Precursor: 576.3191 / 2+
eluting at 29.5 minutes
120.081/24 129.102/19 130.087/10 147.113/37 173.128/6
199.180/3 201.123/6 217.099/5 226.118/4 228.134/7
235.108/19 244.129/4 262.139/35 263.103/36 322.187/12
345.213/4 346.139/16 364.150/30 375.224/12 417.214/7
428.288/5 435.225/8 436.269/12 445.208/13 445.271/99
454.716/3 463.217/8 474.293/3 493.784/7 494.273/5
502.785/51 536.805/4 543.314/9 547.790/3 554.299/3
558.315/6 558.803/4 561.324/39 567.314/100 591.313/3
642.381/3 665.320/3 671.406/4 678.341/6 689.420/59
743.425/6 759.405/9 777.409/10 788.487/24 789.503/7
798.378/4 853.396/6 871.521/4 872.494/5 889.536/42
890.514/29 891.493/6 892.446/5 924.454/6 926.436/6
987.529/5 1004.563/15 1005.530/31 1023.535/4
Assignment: FDTVKSVLDK
Reliability: very high
Close rivals: none found
Molecular formula: C52H86N12O17; Cleavages seen: 9 of 9; Neutral mass: 1150.624 Da; Stretches of unproven order: none
Explained peaks:
120.081/24(Imm-F) 129.102/19(y1-H2O) 130.087/10(y1-NH3) 147.113/37(y1) 173.128/6(int. TV-CO)
199.180/3(n/a) 201.123/6(int. TV) 217.099/5(n/a) 226.118/4(n/a) 228.134/7(n/a)
235.108/19(a2) 244.129/4(y2-H2O) 262.139/35(y2) 263.103/36(b2) 322.187/12(n/a)
345.213/4(y6++) 346.139/16(b3-H2O) 364.150/30(b3) 375.224/12(y3) 417.214/7(n/a)
428.288/5(int. KSVL) 435.225/8(a4) 436.269/12(y8-H2O++) 445.208/13(b4-H2O) 445.271/99(y8++)
454.716/3(n/a) 463.217/8(b4) 474.293/3(y4) 493.784/7(y9-H2O++) 494.273/5(y9-NH3++)
502.785/51(y9++) 536.805/4(n/a) 543.314/9(y5-H2O) 547.790/3(n/a) 554.299/3(n/a)
558.315/6(n/a) 558.803/4(n/a) 561.324/39(y5) 567.314/100(precursor-H2O++) 591.313/3(b5)
642.381/3(n/a) 665.320/3(n/a) 671.406/4(y6-H2O) 678.341/6(b6) 689.420/59(y6)
743.425/6(n/a) 759.405/9(b7-H2O) 777.409/10(b7) 788.487/24(y7) 789.503/7(n/a)
798.378/4(n/a) 853.396/6(n/a) 871.521/4(y8-H2O) 872.494/5(b8-H2O) 889.536/42(y8)
890.514/29(n/a) 891.493/6(n/a) 892.446/5(n/a) 924.454/6(n/a) 926.436/6(n/a)
987.529/5(n/a) 1004.563/15(y9) 1005.530/31(b9) 1023.535/4(n/a)

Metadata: Experimental condition: run type: standard. The fragmentation method was HCD. The sample consists of synthetic peptides.